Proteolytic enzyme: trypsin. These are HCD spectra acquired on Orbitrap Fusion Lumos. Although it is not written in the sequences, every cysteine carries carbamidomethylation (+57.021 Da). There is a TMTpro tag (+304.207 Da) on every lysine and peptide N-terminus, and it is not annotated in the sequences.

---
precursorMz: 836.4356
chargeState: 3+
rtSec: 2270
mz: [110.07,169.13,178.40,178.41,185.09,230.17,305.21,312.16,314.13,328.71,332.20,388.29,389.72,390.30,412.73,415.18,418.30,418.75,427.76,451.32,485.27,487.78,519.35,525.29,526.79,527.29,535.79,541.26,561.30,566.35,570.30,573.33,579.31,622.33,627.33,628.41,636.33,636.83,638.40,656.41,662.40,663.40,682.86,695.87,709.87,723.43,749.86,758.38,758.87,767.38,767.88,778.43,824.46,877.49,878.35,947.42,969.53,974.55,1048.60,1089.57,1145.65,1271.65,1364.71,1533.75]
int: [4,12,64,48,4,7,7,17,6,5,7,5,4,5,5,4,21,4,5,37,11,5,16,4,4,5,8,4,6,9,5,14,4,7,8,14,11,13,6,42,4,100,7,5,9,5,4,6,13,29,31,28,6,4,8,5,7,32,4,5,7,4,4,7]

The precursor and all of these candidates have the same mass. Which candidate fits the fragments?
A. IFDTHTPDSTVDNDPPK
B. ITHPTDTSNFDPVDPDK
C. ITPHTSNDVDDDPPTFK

Select B (ITHPTDTSNFDPVDPDK). b and y ions that find a matching peak: 2 for A, 24 for B and 4 for C.

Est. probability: 0.99
Peak labels:
y1	451.32
y2	566.35
y3	663.40
y3^2+	332.20
y4	778.43
y4^2+	389.72
y5	877.49
y6	974.55
y6^2+	487.78
y7	1089.57
b1	418.30
b2	519.35
b3	656.41
b3^2+	328.71
b5^2+	427.76
b6	969.53
b6^2+	485.27
b7^2+	535.79
b8^2+	579.31
b9	1271.65
b9^2+	636.33
b10^2+	709.87
b11	1533.75
b11^2+	767.38
b3-H2O	638.40
b5-H2O^2+	418.75
b7-H2O^2+	526.79
b8-H2O^2+	570.30
b9-H2O^2+	627.33
b11-H2O^2+	758.38
b11-NH3^2+	758.87
a1	390.30
a3	628.41
int(DPV)	312.16
int(PTD)	314.13
int(PTDT)	415.18
H immonium	110.07
tag ion	305.21
b7-H2O^2+ 13C	527.29
b9^2+ 13C	636.83
b11^2+ 13C	767.88
Likely interfering peptide: IPHGDPQSLDPPEVSNAK [z=3] - y4 723.43, b5 824.46, y7 1048.60, y8 1145.65, b10 1364.71